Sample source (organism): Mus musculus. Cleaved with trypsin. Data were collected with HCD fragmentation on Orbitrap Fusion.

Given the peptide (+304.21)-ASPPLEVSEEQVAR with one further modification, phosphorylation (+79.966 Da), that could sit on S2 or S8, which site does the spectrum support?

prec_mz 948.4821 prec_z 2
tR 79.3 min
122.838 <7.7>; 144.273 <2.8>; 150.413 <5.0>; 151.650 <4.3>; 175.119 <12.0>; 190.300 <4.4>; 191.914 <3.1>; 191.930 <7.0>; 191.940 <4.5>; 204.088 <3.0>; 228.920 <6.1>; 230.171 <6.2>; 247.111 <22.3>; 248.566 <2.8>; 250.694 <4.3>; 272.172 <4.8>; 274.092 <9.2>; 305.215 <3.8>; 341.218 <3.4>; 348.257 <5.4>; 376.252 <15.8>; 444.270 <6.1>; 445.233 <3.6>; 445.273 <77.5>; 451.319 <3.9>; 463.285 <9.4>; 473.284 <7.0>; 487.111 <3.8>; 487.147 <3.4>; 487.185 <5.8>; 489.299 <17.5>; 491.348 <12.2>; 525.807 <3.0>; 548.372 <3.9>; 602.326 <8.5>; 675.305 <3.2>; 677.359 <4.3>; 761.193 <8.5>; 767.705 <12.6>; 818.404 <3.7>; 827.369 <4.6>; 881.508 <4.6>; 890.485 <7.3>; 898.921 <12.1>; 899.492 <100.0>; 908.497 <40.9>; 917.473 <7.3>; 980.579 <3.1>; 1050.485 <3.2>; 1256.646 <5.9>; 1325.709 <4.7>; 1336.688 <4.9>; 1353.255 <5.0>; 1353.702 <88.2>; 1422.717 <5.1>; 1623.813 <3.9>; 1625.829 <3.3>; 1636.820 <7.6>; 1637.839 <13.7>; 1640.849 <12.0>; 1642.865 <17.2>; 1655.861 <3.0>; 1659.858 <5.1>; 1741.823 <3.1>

The site turns out to be S2: (+304.21)-AS(+79.97)PPLEVSEEQVAR. The fragment evidence, y8 at 917.473, y11 at 1256.646 and y12 at 1353.702, agrees with S2 but not with S8.

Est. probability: 99%
Annotated peaks: 175.119 y1 | 305.215 intact tag | 348.257 a1 | 376.252 b1 | 445.273 b2-H3PO4 | 473.284 y4 | 602.326 y5 | 677.359 y12(2+) | 818.404 y7 | 881.508 b6-H3PO4 | 899.492 precursor-H3PO4(2+) | 917.473 y8 | 980.579 b7-H3PO4 | 1256.646 y11 | 1336.688 y12-NH3 | 1353.702 y12 | 1422.717 y13-H3PO4